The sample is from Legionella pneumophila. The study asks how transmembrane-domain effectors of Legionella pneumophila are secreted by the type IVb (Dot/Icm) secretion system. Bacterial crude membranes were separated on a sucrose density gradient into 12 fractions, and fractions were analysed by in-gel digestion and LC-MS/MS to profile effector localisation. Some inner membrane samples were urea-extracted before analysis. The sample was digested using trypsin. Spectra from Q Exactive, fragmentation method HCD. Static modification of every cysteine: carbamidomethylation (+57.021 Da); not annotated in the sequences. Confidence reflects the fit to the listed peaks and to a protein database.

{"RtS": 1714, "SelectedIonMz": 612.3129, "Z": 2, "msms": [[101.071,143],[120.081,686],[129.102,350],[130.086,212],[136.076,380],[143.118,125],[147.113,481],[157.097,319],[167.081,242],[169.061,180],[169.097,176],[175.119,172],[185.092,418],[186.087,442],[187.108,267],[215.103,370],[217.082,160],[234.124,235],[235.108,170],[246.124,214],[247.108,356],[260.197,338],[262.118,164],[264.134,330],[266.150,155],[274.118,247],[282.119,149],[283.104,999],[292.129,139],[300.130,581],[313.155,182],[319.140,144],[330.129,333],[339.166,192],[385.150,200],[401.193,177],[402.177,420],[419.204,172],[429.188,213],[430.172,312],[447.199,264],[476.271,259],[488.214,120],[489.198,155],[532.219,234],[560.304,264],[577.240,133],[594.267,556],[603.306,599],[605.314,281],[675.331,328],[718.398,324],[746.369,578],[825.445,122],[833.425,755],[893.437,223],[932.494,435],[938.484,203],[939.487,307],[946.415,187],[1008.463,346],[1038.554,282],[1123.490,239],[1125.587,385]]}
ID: QYVDLESELK
Reliability: 0.99
Alternative assignments: none close
PTMs: none
Chemical formula: C54H86N12O20
Monoisotopic mass: 1222.6081 Da
Error: +2.5 ppm
Explained intensity: 30%
Cleavages seen: 7 of 9
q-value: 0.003
Order not shown by the fragments: Q1-Y2, S7-E8
Fragment ions:
| m/z | ion |
|---|---|
| 101.071 | a1 |
| 129.102 | y1-H2O |
| 130.086 | y1-NH3 |
| 136.076 | imm(Y) |
| 147.113 | y1 |
| 260.197 | y2 |
| 264.134 | a2 |
| 274.118 | b2-H2O |
| 292.129 | b2 |
| 476.271 | y4 |
| 488.214 | b4-H2O |
| 489.198 | b4-NH3 |
| 603.306 | prec-H2O^2+ |
| 605.314 | y5 |
| 718.398 | y6 |
| 833.425 | y7 |
| 932.494 | y8 |
| 946.415 | b8-H2O |